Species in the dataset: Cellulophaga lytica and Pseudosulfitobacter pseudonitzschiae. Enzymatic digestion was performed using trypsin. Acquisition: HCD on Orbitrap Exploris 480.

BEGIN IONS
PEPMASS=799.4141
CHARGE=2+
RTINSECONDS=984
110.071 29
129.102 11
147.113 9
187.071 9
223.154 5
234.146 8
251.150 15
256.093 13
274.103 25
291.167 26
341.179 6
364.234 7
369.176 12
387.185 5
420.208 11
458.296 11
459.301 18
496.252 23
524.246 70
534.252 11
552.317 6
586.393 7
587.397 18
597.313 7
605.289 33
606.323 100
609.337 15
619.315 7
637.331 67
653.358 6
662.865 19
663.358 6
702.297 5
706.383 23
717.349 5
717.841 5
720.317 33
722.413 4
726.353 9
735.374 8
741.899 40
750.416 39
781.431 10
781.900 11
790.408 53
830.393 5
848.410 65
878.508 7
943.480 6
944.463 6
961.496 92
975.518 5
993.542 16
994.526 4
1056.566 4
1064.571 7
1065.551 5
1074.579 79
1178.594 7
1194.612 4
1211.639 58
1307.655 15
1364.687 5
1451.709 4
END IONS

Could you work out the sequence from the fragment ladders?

With a charge of 2+, the precursor at m/z 799.4141 amounts to 1596.814 Da as a neutral molecule.

y series, C-terminal residue first, counted from water plus a proton (19.018):
y1 147.113: +128.095 = K
y2 234.146: +87.033 = S
y3 291.167: +57.021 = G
y4 420.208: +129.041 = E
y5 534.252: +114.044 = N
y6 605.289: +71.037 = A
y7 720.317: +115.028 = D
y8 848.410: +128.093 = K
y9 961.496: +113.086 = L/I
y10 1074.579: +113.083 = L/I
y11 1211.639: +137.060 = H
Delta (MH+ - last y): 386.18 = a gap, left open

b ladder from the N-terminus, baseline proton = 1.007:
b(n) 187.071: +186.064 = possibly W, or A + D, or E + G
b(n) 274.103: +87.032 = S
b(n) 387.185: +113.082 = L/I
b(n) 524.246: +137.061 = H
b(n) 637.331: +113.085 = L/I
b(n) 750.416: +113.085 = L/I
b(n) 878.508: +128.092 = K
b(n) 993.542: +115.034 = D
b(n) 1064.571: +71.029 = A
b(n) 1307.655: +243.084 = possibly D + Q, or E + N, or G + W
b(n) 1364.687: +57.032 = G
b(n) 1451.709: +87.022 = S
The last b ion falls 128.10 short of MH+ minus water, which corresponds to K

Reading, N- to C-terminus: (186.064 Da)SLHLLKDANEGSK (unresolved stretches are given as masses). Each L may be isoleucine.

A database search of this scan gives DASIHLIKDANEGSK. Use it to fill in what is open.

186.064 Da is DA, whose residues add up to 186.064.
The whole peptide comes to 1596.811 Da, against 1596.814 measured.

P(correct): 0.99
Peak assignments: 110.07 imm H, 129.10 y1-H2O, 147.11 y1, 187.07 b2, 223.15 int IH-CO, 234.15 y2, 251.15 int IH, 256.09 b3-H2O, 274.10 b3, 291.17 y3, 364.23 int IHL, 369.18 b4-H2O, 387.19 b4, 420.21 y4, 496.25 a5, 524.25 b5, 534.25 y5, 597.31 y11-H2O^2, 605.29 y6, 606.32 y11^2, 609.34 a6, 619.32 b6-H2O, 637.33 b6, 662.87 y12^2, 706.38 y13^2, 717.35 b14-H2O^2, 717.84 b14-NH3^2, 720.32 y7, 726.35 b14^2, 741.90 y14^2, 750.42 b7, 790.41 parent-H2O^2, 830.39 y8-H2O, 848.41 y8, 878.51 b8, 943.48 y9-H2O, 944.46 y9-NH3, 961.50 y9, 975.52 b9-H2O, 993.54 b9, 1056.57 y10-H2O, 1064.57 b10, 1074.58 y10, 1194.61 y11-NH3, 1211.64 y11, 1307.66 b12, 1364.69 b13, 1451.71 b14